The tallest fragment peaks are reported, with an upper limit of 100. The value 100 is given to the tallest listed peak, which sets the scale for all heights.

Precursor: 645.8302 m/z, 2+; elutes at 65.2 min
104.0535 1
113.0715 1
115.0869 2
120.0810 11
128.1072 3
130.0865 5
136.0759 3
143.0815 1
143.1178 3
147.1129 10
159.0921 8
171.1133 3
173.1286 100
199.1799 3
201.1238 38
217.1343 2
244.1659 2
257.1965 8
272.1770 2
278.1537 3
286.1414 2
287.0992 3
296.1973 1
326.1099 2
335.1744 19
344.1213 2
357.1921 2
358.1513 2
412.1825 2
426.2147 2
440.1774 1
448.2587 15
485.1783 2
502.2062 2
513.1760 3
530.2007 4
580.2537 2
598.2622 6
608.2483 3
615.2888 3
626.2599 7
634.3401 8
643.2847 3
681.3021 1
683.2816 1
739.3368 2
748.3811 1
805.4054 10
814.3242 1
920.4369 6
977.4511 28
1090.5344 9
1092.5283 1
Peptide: SLLGDGNWLGMK
Probability: 99%
Runners-up: none
PTMs: none
Formula: C57H91N15O17S
Error: +1.6 ppm
Share of listed intensity explained: 76%
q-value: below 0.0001
Observed mass: 1289.646 Da
Assignments: imm(M) = 104.0535, y1-NH3 = 130.0865, int LG-CO = 143.1178, y1 = 147.1129, imm(W) = 159.0921, int LG = 171.1133, a2 = 173.1286, b2 = 201.1238, y2 = 278.1537, int LGD = 286.1414, int DGN = 287.0992, b3-H2O = 296.1973, y3 = 335.1744, int GDGN = 344.1213, int WLG = 357.1921, int GNW = 358.1513, y4 = 448.2587, y5 = 634.3401, y6 = 748.3811, y7 = 805.4054, y8 = 920.4369, y9 = 977.4511, y10 = 1090.5344

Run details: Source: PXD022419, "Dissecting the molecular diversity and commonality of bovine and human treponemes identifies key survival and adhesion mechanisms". Conditions of this sample: material: cell pellet. enzyme=trypsin. Recorded on Q Exactive.